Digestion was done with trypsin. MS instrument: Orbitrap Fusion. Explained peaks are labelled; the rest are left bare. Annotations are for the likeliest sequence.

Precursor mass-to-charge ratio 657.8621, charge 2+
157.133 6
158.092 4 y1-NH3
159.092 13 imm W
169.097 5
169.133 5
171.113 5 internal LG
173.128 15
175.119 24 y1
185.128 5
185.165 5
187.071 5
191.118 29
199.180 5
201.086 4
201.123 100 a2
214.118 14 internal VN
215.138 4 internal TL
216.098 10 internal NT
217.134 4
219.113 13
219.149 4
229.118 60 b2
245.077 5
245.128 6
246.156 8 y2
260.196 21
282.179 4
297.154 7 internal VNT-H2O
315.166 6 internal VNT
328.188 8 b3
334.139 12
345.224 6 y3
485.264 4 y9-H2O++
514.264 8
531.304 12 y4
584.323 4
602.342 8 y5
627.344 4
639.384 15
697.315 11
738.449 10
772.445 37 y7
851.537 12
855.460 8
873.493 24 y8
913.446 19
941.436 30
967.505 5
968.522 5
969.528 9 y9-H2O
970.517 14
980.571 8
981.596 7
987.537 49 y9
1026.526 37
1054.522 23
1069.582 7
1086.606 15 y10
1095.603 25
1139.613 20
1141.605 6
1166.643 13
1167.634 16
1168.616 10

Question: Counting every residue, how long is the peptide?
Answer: Number of residues: 12.

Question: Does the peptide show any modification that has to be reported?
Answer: No modifications to list.

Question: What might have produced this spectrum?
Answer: DIVNTLGAWVAR (prob. 99%)

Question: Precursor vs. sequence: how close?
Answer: The theoretical m/z is 657.8619, which gives an error of +0.4 ppm.

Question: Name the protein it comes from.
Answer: 2,3-bisphosphoglycerate-independent phosphoglycerate mutase (gpmI, Q5LLW1, Ruegeria pomeroyi), residues 306 to 317.

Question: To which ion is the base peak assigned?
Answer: At m/z 201.123 the ion is a2, which denotes the first 2 residues (DI), charge 1+, minus CO.

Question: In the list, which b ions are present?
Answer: b2 and b3.